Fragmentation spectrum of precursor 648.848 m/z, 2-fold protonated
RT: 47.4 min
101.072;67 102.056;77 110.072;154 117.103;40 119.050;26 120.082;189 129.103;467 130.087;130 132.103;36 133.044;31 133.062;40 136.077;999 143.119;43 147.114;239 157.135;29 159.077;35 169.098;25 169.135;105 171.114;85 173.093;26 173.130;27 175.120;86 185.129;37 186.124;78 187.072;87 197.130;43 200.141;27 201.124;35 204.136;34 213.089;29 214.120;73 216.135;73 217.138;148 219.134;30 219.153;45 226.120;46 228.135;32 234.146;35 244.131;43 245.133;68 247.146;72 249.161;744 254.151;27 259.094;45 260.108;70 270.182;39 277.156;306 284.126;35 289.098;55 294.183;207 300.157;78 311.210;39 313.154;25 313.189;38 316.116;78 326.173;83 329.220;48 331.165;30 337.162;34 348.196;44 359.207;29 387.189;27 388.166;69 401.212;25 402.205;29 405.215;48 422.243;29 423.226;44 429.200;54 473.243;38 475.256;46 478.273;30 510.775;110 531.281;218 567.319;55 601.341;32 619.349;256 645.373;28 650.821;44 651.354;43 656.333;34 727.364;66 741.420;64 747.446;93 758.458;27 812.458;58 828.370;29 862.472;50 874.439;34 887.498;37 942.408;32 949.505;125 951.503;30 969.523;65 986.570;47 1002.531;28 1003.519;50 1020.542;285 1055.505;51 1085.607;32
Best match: YLASDKPVEFK
Certainty: very high, 99%
Other contenders: nothing close
Molecular formula: C61H93N13O18
Calculated monoisotopic mass: 1295.6762 Da
Cleavages seen: 9 of 10
Protein's organism: Candida albicans
Termini: one end was not made by the enzyme
Assigned peaks: 102.056 imm. E | 120.082 imm. F | 129.103 y1-H2O | 130.087 y1-NH3 | 136.077 imm. Y | 147.114 y1 | 157.135 int(LA-CO) | 159.077 int(AS) | 169.135 int(PV-CO) | 185.129 int(LA) | 197.130 int(PV) | 216.135 int(DK-CO) | 244.131 int(DK) | 249.161 a2 | 277.156 b2 | 294.183 y2 | 326.173 int(PVE) | 331.165 b6-NH3 2+ | 348.196 b3 | 387.189 int(LASD) | 405.215 y3-H2O | 423.226 y3 | 473.243 int(PVEF) | 475.256 y8 2+ | 510.775 y9 2+ | 567.319 y10 2+ | 601.341 y5-H2O | 619.349 y5 | 747.446 y6 | 862.472 y7 | 949.505 y8 | 1002.531 y9-H2O | 1003.519 b9 | 1020.542 y9

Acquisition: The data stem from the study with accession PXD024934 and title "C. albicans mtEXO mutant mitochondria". The sample is from Candida albicans. Experimental condition: material: isolated mitochondria; extract: FASP trypsin digest. The digest was prepared with trypsin. Measured on LTQ Orbitrap Elite (HCD).